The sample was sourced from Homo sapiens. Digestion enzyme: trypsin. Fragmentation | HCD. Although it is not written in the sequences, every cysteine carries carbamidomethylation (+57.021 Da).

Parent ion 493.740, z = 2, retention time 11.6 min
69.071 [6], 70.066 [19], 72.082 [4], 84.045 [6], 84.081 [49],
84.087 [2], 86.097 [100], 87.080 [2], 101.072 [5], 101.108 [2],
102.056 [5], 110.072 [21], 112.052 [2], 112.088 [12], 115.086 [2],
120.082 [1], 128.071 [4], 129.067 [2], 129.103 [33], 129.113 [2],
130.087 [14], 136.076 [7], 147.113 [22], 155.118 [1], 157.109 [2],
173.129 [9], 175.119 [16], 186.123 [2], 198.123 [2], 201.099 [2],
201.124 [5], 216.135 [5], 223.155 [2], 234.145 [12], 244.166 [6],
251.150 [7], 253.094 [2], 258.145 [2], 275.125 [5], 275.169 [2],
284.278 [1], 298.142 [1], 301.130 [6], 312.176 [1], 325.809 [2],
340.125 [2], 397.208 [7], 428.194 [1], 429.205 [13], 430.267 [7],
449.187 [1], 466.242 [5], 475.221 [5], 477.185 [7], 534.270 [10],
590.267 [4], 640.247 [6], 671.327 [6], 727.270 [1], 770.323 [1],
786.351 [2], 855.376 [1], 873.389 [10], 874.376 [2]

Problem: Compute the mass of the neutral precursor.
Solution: The neutral mass is 985.465 Da, from (m/z − 1.00728) × 2.

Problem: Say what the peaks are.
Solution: 147.113 = y1, 234.145 = y2, 397.208 = y3, 534.270 = y4, 671.327 = y5, 786.351 = y6, 873.389 = y7, 201.124 = b2, 590.267 = b5, 129.103 = y1-H2O, 130.087 = y1-NH3, 216.135 = y2-H2O, 855.376 = y7-H2O, 428.194 = y7-H2O 2+, 298.142 = b3-H2O, 173.129 = a2, 253.094 = int(DH), 275.125 = int(HH), 301.130 = int(HY), 340.125 = int(SDH), 477.185 = int(SDHH), 84.081 = K-NH3 immonium, 86.097 = L/I immonium, 101.108 = K immonium, 110.072 = H immonium, 136.076 = Y immonium

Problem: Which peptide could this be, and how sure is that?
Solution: ISDHHYSK, probability 99%